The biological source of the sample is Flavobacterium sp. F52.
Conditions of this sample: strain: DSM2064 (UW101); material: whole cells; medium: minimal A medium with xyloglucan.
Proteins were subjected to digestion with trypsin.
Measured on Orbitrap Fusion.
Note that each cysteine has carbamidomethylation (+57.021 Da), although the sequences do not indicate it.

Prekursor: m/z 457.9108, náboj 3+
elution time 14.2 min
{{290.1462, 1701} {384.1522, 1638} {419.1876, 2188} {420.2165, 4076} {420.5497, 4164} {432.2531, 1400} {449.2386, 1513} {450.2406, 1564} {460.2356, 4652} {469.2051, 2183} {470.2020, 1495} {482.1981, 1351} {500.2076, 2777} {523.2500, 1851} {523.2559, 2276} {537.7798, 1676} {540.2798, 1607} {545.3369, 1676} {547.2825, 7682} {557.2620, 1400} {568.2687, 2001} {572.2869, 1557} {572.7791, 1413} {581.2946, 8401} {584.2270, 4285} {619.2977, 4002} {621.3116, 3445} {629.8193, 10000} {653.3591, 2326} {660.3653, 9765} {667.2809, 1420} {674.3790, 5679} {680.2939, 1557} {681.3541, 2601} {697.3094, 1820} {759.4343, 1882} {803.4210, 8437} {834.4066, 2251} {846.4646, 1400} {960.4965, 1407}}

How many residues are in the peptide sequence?
It has 12 residues.

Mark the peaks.
290.15 is y2; 419.19 is y3; 420.22 is y11+++; 420.55 is y11+++ isotope; 500.21 is int PSNNS; 537.78 is y9++; 547.28 is y4; 572.29 is y10-H2O++; 572.78 is y10-NH3++; 581.29 is y10++; 621.31 is y11-NH3++; 629.82 is y11++; 660.37 is y5; 759.43 is y6; 846.46 is y7

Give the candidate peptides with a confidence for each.
IPSNNSVIKEDR, 99%